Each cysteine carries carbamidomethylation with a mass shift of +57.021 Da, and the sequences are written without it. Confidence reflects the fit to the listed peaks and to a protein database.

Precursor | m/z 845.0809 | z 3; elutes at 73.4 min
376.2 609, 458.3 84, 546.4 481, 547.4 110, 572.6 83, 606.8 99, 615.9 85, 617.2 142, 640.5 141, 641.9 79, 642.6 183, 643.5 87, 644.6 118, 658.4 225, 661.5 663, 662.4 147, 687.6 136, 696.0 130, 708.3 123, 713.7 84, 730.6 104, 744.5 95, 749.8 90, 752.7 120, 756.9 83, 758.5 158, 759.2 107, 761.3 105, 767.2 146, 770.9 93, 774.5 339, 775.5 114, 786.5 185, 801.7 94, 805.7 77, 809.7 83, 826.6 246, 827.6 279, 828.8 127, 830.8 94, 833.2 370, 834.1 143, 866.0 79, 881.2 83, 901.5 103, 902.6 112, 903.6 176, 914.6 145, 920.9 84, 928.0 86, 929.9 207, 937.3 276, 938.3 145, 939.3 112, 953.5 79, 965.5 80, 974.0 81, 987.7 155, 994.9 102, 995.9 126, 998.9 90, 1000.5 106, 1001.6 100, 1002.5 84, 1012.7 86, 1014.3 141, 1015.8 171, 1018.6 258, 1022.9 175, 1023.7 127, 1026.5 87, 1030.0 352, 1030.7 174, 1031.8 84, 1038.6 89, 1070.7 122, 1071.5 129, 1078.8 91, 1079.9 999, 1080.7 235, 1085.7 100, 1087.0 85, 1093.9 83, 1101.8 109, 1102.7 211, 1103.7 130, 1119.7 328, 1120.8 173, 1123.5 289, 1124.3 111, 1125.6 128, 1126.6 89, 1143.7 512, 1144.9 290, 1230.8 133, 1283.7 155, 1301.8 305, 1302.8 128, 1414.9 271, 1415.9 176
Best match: TDLQSIQDEISALTDEIDGISNR 99%
Elemental formula: C104H173N29O44
Precursor mass error: +0.7 ppm
Backbone bonds with an ion: 15 of 22
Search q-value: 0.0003
Taxon: Bacillus subtilis
Observed mass: 2532.221 Da
Residues the ladder does not order: T1-Q4, S5-I6, G19-I20, S21-R23
Peak identities: 376.2 y(3), 458.3 b(4), 546.4 y(5), 547.4 y(5) isotope, 615.9 b(11)^2, 617.2 y(11)^2, 658.4 b(6), 661.5 y(6), 662.4 y(6) isotope, 696.0 y(13)^2, 752.7 y(14)^2, 758.5 b(14)^2 or a(7), 774.5 y(7), 775.5 y(7) isotope, 786.5 b(7), 901.5 b(8), 903.6 y(8), 937.3 b(17)^2, 994.9 b(18)^2, 1018.6 y(9), 1038.6 y(19)^2, 1079.9 b(20)^2, 1102.7 y(20)^2 or y(10)-NH3, 1119.7 y(10), 1120.8 y(10) isotope, 1125.6 b(10)-H2O, 1143.7 b(10), 1144.9 b(10) isotope, 1230.8 b(11), 1301.8 b(12), 1302.8 b(12) isotope, 1414.9 b(13), 1415.9 b(13) isotope

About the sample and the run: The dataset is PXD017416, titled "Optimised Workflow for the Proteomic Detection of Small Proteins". This one is from Bacillus subtilis subsp. subtilis str. 168. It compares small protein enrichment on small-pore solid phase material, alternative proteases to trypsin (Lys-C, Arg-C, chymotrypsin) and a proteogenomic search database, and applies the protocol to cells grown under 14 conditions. Sample conditions: strain: 168 trp+; material: cells (intracellular proteins); extract: Arg-C digest; method: LTQ Orbitrap Elite, CID. Peptides were generated by digestion with trypsin. Fragmented using CID. Fragments were measured at unit resolution, so match them within 0.5 m/z.